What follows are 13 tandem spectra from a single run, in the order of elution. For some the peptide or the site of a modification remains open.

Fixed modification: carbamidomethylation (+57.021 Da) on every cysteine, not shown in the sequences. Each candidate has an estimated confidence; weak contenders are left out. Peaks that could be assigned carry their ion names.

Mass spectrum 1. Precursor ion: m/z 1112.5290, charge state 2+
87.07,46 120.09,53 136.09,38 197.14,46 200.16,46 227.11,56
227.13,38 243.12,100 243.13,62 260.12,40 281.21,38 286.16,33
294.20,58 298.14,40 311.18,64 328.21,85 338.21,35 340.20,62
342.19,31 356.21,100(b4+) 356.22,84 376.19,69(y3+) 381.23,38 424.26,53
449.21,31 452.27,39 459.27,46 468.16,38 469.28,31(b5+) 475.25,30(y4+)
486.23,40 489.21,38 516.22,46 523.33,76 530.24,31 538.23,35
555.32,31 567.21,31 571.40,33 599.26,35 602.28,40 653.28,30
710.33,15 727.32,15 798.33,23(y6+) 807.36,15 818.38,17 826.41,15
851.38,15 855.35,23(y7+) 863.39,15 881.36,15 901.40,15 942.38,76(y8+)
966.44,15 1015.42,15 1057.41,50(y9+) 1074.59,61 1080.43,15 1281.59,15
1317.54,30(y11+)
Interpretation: GANLIVLPELFDSGYCVNDK (prob. 90%)

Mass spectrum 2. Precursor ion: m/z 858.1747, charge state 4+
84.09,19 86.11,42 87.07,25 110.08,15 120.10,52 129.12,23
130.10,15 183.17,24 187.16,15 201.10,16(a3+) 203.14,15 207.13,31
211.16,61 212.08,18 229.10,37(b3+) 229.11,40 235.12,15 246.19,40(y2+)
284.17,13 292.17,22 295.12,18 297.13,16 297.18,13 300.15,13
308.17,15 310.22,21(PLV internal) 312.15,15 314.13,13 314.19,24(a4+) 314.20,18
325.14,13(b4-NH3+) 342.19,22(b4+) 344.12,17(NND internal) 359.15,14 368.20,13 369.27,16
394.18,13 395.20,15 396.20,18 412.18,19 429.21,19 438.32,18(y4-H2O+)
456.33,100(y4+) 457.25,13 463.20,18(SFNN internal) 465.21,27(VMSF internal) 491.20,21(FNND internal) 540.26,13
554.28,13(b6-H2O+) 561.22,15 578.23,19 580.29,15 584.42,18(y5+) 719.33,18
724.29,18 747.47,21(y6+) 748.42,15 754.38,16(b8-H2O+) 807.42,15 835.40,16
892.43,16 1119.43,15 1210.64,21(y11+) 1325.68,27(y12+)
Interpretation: GGNIETLSVGNAAVMSFNNDIDSATGFYKPLVK (prob. 60%)

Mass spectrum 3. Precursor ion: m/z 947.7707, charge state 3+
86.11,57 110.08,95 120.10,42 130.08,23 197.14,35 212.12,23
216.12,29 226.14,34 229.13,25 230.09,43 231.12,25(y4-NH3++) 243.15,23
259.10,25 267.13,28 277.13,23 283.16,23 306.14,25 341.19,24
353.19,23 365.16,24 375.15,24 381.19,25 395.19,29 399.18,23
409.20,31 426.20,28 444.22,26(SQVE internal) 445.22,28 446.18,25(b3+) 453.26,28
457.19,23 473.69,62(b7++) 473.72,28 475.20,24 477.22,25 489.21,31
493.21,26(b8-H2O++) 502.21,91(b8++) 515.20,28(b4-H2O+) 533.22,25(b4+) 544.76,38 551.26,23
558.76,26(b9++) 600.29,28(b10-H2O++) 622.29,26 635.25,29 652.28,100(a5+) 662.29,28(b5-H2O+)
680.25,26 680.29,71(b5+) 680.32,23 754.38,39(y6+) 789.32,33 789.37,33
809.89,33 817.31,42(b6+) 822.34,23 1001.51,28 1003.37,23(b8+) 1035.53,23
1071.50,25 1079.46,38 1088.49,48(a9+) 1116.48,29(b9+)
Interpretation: RCESFHEGLTWSQVEIQFESMIK (prob. 90%)

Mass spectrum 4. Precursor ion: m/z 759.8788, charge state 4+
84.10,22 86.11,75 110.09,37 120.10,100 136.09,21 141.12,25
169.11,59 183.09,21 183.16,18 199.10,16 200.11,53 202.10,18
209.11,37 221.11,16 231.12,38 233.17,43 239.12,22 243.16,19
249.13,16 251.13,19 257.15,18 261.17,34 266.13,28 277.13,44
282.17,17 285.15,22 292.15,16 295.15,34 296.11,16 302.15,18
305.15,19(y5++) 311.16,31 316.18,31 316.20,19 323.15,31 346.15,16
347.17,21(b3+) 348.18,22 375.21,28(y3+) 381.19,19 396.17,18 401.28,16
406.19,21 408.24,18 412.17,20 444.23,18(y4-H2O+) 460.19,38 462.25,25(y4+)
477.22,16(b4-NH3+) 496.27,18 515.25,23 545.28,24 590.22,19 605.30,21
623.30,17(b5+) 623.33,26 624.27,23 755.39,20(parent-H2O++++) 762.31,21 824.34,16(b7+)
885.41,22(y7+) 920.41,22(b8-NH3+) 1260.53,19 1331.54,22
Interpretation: AQFFENSILLPAFINAHTHFEFSNNK (prob. 90%)

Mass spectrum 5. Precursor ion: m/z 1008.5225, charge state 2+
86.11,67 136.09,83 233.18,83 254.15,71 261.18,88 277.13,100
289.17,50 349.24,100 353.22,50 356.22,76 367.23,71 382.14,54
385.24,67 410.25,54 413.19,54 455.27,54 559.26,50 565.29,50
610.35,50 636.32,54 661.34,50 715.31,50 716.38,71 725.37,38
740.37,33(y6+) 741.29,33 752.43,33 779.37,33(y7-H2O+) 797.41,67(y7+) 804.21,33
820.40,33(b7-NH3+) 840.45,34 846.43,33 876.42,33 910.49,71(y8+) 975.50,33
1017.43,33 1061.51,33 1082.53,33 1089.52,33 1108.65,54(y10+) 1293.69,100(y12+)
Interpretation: LFEYGINAVVLGDYLTTK (prob. 90%)

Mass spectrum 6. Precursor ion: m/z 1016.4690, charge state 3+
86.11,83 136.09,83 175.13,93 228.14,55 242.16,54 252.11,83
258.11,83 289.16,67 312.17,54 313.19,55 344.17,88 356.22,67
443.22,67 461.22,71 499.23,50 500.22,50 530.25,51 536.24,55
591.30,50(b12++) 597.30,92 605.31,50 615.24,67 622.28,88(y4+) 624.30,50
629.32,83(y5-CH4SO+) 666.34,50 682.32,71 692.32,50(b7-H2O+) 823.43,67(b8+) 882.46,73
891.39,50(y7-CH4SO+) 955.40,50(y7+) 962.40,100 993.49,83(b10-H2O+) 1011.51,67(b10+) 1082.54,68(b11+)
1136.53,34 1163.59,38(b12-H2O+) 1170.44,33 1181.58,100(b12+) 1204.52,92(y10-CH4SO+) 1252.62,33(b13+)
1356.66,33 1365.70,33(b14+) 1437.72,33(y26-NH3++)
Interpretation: GVELSSHLTSAVALIGDEQNAMMANWM(+15.99)R (prob. 65%) or GVELSSHLTSAVALIGDEQNAMM(+15.99)ANWMR (prob. 10%) or GVELSSHLTSAVALIGDEQNAM(+15.99)MANWMR (prob. 10%)

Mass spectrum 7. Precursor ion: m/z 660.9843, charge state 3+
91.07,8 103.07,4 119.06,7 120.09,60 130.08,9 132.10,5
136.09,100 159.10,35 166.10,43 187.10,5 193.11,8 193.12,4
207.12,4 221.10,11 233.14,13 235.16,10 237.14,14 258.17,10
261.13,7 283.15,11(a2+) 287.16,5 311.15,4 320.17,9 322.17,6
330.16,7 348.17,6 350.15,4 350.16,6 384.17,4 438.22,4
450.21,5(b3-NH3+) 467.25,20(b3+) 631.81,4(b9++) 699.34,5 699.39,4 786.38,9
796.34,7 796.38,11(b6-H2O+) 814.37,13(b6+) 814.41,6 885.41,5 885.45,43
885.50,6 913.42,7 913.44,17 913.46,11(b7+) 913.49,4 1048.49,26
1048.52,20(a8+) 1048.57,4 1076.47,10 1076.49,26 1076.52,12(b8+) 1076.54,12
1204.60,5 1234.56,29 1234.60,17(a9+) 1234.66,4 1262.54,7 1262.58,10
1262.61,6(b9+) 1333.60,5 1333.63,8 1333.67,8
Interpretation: YFRPYSVYWVYGYAF (prob. 90%)

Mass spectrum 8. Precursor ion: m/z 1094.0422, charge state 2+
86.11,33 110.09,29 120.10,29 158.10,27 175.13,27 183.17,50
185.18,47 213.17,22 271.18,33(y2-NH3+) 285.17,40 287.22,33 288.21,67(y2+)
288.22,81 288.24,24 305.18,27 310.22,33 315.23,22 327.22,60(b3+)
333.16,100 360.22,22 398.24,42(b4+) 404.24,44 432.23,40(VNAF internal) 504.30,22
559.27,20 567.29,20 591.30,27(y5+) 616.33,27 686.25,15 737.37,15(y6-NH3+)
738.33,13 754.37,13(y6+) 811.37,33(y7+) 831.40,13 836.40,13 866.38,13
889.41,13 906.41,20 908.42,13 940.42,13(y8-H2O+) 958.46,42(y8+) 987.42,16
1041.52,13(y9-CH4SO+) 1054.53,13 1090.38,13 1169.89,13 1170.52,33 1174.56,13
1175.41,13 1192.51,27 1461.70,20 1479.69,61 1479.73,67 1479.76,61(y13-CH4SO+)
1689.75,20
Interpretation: IVNAFVPLVEM(+15.99)FGYSTDLR (prob. 90%)

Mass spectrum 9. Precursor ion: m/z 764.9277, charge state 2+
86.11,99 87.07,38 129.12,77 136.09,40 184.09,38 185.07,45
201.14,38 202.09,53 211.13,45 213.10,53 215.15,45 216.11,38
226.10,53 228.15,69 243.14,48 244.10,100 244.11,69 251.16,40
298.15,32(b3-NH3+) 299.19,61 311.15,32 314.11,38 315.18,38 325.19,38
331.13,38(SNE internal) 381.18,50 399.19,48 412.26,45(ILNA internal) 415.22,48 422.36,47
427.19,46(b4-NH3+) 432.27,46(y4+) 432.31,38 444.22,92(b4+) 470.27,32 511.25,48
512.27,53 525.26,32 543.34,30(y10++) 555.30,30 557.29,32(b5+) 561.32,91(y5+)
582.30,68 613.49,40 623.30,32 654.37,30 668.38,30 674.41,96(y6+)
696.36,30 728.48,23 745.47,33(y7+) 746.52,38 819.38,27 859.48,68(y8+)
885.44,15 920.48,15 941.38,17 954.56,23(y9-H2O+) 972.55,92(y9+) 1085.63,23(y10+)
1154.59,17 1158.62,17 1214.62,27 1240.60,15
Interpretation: LSNEILNALETALK (prob. 99%)

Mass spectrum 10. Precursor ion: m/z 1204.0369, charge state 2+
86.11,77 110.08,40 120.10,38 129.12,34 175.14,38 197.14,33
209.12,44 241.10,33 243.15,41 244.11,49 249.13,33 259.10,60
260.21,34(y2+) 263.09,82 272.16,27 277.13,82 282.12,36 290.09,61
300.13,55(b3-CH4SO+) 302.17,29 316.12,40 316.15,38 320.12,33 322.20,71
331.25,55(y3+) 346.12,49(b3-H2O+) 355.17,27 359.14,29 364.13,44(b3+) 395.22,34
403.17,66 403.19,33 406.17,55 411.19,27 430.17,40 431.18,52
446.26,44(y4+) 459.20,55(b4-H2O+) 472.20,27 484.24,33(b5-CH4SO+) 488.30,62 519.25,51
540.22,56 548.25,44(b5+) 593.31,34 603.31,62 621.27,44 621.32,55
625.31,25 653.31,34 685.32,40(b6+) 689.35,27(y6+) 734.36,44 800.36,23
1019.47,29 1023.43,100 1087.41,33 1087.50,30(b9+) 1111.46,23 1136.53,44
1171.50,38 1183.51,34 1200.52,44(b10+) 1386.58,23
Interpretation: DM(+15.99)TIAHLCEIFEEINEDALK (prob. 90%)

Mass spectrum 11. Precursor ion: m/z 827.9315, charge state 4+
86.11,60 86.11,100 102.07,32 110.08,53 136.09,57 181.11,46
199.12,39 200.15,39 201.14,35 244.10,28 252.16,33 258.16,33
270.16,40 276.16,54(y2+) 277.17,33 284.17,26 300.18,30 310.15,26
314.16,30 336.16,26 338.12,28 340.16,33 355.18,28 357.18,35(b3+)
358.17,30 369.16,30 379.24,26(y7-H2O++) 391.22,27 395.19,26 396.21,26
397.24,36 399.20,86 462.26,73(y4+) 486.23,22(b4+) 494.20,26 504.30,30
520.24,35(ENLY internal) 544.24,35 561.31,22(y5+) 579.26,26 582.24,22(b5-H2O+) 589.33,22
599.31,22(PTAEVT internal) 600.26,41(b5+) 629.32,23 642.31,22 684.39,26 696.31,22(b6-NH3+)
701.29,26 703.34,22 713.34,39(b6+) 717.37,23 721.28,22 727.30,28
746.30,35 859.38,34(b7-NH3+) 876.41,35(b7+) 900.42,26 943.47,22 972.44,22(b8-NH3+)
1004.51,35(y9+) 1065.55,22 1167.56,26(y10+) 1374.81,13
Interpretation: IENENLYLIPTAEVTLTNLYNDTIVSVEK (prob. 90%)

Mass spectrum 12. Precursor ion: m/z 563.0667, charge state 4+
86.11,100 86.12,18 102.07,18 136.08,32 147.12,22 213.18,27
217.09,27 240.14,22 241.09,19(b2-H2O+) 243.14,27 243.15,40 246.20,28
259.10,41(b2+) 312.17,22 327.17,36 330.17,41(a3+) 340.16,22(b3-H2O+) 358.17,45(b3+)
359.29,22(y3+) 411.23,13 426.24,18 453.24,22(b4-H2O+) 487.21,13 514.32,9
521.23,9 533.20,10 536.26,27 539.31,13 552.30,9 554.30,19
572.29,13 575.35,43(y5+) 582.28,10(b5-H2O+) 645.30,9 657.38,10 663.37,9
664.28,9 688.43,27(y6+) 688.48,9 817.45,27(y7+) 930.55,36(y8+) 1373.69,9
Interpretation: EEVLEYIGSLSVLELSELVK (prob. 90%)

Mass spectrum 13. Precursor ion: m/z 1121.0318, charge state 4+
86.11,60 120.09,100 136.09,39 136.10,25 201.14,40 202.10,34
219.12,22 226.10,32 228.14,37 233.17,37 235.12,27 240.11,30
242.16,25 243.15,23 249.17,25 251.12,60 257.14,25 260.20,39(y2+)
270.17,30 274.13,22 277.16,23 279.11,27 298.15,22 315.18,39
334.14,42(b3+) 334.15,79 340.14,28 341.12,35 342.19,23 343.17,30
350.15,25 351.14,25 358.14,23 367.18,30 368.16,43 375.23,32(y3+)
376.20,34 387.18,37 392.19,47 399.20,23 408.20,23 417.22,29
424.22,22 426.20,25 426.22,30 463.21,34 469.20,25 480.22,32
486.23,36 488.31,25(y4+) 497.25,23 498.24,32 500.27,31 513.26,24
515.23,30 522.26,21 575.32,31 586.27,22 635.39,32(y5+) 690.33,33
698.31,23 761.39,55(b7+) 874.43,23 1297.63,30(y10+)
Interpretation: ADFISNLESSSDVAGLFADYLVQNDLQGLTDYQQQFLDLK (prob. 30%) or ADFISNLESSSDVAGLFADYLVQNDIQGLTDYQQQFLDLK (prob. 30%)

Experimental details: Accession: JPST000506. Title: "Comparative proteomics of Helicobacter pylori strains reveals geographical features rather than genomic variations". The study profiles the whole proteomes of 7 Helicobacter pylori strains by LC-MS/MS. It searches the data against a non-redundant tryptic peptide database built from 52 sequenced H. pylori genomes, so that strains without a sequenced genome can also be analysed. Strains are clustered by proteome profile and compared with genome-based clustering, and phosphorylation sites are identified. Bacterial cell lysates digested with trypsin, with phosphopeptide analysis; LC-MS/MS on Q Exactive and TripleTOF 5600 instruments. Recorded for this sample: organism: Helicobacter pylori. The protein sample was treated with trypsin for digestion.